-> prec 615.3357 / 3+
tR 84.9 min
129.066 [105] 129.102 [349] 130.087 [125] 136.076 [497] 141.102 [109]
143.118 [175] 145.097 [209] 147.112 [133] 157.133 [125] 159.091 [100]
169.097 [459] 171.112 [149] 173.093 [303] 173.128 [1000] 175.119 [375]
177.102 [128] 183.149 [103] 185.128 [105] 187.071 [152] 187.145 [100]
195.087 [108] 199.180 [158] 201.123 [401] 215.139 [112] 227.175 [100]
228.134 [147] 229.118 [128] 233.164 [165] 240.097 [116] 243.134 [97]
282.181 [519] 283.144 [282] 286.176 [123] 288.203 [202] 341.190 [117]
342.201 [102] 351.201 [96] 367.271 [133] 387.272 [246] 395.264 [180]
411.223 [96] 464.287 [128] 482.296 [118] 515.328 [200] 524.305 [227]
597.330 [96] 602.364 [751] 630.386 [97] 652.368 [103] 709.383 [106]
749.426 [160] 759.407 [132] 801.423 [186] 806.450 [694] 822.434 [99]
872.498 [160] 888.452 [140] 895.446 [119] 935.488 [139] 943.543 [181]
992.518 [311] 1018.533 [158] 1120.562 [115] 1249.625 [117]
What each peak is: 175.119 is y1 | 288.203 is y2 | 387.272 is y3 | 515.328 is y4 | 602.364 is y5 | 749.426 is y6 | 806.450 is y7 | 935.488 is y8 | 992.518 is y9 | 1120.562 is y10 | 1249.625 is y11 | 822.434 is y15 2+ | 201.123 is b2 | 482.296 is b5 | 351.201 is b4-H2O | 464.287 is b5-H2O | 173.128 is a2 | 282.181 is int. LPA | 395.264 is int. LPAL | 524.305 is int. PALIE | 652.368 is int. PALIEQ
Suggested sequence: SLPALIEQGEGFSQVLR
Reliability: very high, 99%
Could also be: none
Modified residues: none; Formula: C82H134N22O26; Calculated mass: 1842.9840 Da; Bonds covered: 13 of 16; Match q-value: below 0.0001; Taxon: Homo sapiens; Precursor neutral mass: 1842.985 Da; Stretches of unproven order: S1-L2, P3-L5

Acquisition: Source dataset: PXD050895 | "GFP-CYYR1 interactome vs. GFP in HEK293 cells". Species of origin: Homo sapiens. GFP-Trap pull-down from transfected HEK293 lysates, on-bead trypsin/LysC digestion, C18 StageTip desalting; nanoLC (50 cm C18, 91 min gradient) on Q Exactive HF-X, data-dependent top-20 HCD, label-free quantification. Recorded for this sample: strain: HEK293; material: cell lysate; extract: GFP-Trap affinity pull-down. Protein digestion was performed with trypsin. Precursors were fragmented using HCD; instrument: Q Exactive HF-X.